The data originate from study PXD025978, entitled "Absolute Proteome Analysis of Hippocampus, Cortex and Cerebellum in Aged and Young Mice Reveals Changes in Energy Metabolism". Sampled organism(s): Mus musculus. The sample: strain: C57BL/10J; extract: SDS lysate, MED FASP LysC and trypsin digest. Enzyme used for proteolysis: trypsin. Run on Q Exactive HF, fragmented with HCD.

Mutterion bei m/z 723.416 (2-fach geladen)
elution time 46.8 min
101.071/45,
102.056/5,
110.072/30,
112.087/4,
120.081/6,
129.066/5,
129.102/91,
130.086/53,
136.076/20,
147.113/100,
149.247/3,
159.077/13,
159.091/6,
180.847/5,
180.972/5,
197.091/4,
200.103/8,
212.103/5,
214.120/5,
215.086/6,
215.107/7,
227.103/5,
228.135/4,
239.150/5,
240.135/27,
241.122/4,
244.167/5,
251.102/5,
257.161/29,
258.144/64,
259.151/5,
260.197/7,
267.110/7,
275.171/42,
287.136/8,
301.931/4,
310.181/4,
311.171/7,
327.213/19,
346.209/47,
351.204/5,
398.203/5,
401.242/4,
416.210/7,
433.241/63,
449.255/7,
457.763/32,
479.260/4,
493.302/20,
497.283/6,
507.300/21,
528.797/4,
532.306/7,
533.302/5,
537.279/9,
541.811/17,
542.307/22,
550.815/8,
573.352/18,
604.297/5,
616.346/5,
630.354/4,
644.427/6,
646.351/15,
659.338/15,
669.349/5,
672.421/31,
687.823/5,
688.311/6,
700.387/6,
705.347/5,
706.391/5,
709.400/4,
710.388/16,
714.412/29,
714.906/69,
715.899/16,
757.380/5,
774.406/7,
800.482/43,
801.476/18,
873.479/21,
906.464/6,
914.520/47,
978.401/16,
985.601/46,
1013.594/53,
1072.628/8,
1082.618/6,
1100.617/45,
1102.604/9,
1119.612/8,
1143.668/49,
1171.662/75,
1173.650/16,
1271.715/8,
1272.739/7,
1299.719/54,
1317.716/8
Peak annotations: 147.11 y1, 275.17 y2, 346.21 y3, 433.24 y4, 532.31 y5, 646.35 y6, 774.41 y7, 873.48 y8, 1119.61 y10, 327.21 b3, 573.35 b5, 672.42 b6, 800.48 b7, 914.52 b8, 457.76 b8++, 1013.59 b9, 507.30 b9++, 1100.62 b10, 550.82 b10++, 1171.66 b11, 1299.72 b12, 129.10 y1-H2O, 130.09 y1-NH3, 257.16 y2-H2O, 258.14 y2-NH3, 416.21 y4-NH3, 757.38 y7-NH3, 1102.60 y10-NH3, 449.26 b8-NH3++, 1082.62 b10-H2O, 541.81 b10-H2O++, 542.31 b10-NH3++, 644.43 a6, 985.60 a9, 1072.63 a10, 1143.67 a11, 1271.72 a12, 714.41 precursor-H2O++, 714.91 precursor-NH3++, 159.08 SA internal, 200.10 AQ internal, 214.12 NV internal, 228.14 VQ internal, 287.14 SAQ internal, 101.07 immonium Q, 112.09 immonium R-NH3, 120.08 immonium F
Shortlist:
1) IGRFVVQNVSAQK 99%
Theoretical neutral mass: 1444.8150 Da | Bond coverage: 9 of 12 | Observed mass: 1444.817 Da | Residues whose order the peaks leave open: I1-R3, F4-V5